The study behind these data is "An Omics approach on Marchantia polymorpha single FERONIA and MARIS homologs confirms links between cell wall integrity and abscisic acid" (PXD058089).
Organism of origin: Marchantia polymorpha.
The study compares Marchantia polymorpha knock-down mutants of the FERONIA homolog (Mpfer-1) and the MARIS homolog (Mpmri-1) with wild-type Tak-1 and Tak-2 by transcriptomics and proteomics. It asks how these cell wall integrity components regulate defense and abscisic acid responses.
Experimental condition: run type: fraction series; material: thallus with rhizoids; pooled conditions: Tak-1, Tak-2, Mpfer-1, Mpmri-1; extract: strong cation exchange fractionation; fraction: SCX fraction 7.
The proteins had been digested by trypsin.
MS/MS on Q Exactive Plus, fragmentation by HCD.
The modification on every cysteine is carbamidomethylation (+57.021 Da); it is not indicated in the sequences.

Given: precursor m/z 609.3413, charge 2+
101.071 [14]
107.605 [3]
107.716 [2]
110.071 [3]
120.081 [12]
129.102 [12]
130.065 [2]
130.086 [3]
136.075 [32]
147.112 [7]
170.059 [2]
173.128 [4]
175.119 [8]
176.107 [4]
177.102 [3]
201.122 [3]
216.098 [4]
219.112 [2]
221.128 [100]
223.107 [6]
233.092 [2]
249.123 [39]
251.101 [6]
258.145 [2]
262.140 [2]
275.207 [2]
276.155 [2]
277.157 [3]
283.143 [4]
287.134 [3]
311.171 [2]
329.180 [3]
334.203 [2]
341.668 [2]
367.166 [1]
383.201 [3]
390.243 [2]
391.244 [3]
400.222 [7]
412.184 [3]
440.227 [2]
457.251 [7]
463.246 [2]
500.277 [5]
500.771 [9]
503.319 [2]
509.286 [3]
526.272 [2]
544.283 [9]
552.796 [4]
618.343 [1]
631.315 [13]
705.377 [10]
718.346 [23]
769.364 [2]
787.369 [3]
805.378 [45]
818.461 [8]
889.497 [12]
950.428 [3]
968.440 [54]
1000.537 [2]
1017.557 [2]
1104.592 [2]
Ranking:
* LSQAISDEVKK 99%
Formula: C52H92N14O19
Error: +1.4 ppm
Bonds covered: 9 of 10
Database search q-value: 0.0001
Order not shown by the fragments: E8-V9
Interpreted peaks: 147.112 (y(1) +K), 275.207 (y(2) +K), 503.319 (y(4) +EV), 618.343 (y(5) +D), 705.377 (y(6) +S), 818.461 (y(7) +I), 889.497 (y(8) +A), 1017.557 (y(9) +Q), 509.286 (y(9)(2+)), 1104.592 (y(10) +S), 552.796 (y(10)(2+)), 201.122 (b(2) +LS), 329.180 (b(3) +Q), 400.222 (b(4) +A), 129.102 (y(1)-H2O), 130.086 (y(1)-NH3), 1000.537 (y(9)-NH3), 500.277 (y(9)-H2O(2+)), 500.771 (y(9)-NH3(2+)), 544.283 (y(10)-NH3(2+)), 311.171 (b(3)-H2O), 173.128 (a(2)), 101.071 (imm Q)